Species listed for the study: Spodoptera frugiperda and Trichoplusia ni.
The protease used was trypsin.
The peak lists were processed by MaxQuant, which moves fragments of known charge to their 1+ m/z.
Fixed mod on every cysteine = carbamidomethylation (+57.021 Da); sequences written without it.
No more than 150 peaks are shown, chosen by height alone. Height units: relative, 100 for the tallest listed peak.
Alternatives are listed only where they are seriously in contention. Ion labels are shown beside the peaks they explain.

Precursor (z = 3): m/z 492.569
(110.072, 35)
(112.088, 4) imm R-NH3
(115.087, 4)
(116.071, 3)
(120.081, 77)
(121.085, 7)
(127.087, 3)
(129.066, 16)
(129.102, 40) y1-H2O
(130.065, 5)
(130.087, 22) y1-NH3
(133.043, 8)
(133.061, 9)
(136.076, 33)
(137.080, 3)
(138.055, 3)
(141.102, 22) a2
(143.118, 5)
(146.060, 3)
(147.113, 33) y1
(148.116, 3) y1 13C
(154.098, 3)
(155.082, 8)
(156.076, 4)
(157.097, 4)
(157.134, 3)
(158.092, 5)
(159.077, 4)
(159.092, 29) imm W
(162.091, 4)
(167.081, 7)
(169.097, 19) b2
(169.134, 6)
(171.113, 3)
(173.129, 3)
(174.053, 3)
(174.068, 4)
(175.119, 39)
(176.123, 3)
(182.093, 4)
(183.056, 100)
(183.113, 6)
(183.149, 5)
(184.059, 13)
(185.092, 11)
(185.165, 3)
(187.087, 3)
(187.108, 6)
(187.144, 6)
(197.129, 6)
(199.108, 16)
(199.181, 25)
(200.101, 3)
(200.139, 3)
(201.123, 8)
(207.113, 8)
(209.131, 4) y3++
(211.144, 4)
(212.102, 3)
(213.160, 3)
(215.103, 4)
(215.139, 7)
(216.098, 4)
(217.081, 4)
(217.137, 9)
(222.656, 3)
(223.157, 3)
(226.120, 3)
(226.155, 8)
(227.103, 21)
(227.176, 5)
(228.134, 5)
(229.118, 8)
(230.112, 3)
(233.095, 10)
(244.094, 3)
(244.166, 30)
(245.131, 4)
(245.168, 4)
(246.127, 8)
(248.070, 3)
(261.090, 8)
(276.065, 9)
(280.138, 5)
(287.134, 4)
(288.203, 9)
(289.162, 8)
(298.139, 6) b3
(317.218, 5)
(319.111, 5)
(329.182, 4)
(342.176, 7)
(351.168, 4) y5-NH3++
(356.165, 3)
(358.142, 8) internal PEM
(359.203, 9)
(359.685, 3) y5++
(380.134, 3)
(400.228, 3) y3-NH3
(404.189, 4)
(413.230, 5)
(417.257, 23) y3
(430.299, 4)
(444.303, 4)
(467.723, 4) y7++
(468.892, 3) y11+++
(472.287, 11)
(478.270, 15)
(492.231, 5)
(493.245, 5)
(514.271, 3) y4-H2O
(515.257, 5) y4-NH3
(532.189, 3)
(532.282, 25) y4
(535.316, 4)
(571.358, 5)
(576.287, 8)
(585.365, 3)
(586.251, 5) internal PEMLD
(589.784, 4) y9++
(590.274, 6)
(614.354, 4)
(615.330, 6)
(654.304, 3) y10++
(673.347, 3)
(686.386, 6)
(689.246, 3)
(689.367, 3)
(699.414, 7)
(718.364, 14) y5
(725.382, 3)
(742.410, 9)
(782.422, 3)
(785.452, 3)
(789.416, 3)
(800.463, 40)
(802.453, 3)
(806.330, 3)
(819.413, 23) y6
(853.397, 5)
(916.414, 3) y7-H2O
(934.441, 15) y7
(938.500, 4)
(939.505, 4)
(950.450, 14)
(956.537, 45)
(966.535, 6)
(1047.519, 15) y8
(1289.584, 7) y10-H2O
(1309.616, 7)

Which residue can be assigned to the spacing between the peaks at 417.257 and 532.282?
The two peaks differ by 115.025; this matches aspartate (D), residue mass 115.027.

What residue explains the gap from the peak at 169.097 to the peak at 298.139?
Subtraction gives 129.042, which matches the residue mass of glutamate (E) (129.043).

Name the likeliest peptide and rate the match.
APEMLDTWDNRK
Confidence: 99%